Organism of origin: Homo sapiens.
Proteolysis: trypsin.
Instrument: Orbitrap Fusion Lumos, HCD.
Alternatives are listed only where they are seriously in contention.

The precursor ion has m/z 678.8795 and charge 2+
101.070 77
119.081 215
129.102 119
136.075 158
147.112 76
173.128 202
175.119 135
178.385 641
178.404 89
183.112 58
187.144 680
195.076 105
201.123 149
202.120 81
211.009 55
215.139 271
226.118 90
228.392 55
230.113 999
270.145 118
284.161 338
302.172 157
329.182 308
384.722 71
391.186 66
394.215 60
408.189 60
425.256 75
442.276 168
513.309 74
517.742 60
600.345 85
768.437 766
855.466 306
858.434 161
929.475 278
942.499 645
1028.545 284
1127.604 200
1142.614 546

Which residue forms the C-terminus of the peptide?
Arginine (R).

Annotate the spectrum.
175.119 y1
442.276 y4
513.309 y5
600.345 y6
768.437 y8
384.722 y8(2+)
855.466 y9
942.499 y10
1142.614 y12
215.139 b2
302.172 b3
284.161 b3-18
187.144 a2
173.128 internal IS-28
183.112 internal IS-18
201.123 internal IS
230.113 internal ASA

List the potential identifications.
{"TISISSPASAPIGR": "99%"}

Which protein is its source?
Protein-glutamine gamma-glutamyltransferase E (TGM3, Q08188), residues 97 to 110.

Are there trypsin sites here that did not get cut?
Missed cleavages: none.

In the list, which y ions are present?
y1, y4, y5, y6, y8, y9, y10 and y12.